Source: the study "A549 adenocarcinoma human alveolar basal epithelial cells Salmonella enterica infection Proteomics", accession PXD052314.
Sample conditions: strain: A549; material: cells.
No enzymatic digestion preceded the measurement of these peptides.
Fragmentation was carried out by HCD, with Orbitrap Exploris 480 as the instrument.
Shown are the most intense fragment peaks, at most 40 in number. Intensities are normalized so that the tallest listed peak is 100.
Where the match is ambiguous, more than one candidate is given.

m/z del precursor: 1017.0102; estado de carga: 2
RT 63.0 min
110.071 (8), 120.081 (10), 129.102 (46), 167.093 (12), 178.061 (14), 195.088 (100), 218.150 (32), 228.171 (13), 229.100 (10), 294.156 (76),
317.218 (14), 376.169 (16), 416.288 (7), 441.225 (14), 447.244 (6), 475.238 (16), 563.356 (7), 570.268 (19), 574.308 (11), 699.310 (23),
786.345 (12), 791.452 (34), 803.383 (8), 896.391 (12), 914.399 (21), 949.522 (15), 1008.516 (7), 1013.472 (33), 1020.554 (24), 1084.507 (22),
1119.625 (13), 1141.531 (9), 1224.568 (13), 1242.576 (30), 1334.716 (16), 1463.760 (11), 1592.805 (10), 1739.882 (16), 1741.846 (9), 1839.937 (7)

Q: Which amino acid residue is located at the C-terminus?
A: Alanine, symbol A.

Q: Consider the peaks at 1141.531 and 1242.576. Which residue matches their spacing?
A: Measured gap 101.045 versus residue mass 101.048: a match to threonine (T).

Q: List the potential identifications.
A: GHVFEESQVAGTPMFVVKA 0.99

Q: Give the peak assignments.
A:
* 195.088 = b2
* 294.156 = b3
* 791.452 = y7
* 1013.472 = b9
* 218.150 = y2
* 1242.576 = b12
* 1020.554 = y10
* 699.310 = b6
* 1084.507 = b10
* 914.399 = b8
* 570.268 = b5
* 376.169 = int PMF
* 475.238 = int PMFV
* 1334.716 = y13
* 1739.882 = y16
* 949.522 = y9
* 317.218 = y3
* 441.225 = b4
* 1224.568 = b12-H2O
* 1119.625 = y11
* 228.171 = int VK
* 786.345 = b7
* 167.093 = a2
* 896.391 = b8-H2O
* 574.308 = int PMFVV
* 1463.760 = y14
* 120.081 = F immonium
* 1592.805 = y15
* 229.100 = int PM
* 1141.531 = b11
* 110.071 = H immonium
* 416.288 = y4
* 563.356 = y5

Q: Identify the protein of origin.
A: Elongation factor 2 (EEF2, P13639, Homo sapiens), residues 768 to 786.

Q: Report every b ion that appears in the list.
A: b2, b3, b4, b5, b6, b7, b8, b9, b10, b11 and b12.

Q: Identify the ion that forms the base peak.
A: Identity of m/z 195.088: b2 - the first 2 residues (GH), charge 1+.